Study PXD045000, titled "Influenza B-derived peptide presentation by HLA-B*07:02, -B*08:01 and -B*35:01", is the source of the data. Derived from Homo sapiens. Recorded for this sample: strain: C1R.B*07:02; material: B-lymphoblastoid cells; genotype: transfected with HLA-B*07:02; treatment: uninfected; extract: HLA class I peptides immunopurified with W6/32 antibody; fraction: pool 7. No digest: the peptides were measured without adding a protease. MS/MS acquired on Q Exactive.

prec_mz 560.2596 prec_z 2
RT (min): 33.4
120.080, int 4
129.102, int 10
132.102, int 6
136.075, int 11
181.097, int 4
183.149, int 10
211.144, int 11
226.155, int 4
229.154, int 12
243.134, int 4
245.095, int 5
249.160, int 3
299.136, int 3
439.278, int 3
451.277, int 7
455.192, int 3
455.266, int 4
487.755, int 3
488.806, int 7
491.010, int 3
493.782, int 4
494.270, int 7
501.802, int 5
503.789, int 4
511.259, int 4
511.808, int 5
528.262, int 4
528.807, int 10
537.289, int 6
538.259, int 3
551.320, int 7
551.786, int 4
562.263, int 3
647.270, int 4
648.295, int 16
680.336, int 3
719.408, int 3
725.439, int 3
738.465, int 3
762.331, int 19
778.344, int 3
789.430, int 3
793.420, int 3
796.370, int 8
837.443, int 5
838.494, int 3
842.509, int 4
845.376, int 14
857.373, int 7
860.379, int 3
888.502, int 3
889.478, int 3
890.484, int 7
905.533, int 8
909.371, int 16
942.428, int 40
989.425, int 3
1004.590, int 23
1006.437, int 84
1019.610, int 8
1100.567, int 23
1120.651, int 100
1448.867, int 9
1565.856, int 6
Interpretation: LPM[+15.9949]NPRNMM (65%); else LPM[+15.9949]NEAARSD (35%)
Neutral mass: 1118.505 Da
Fragment matches, taking the likeliest candidate: y5 648.295, y6 762.331, y7 909.371, y7²⁺ 455.192, y8 1006.437, b2 211.144, y7-CH4SO 845.376, y8-CH4SO 942.428, a2 183.149, precursor-CH4SO²⁺ 528.262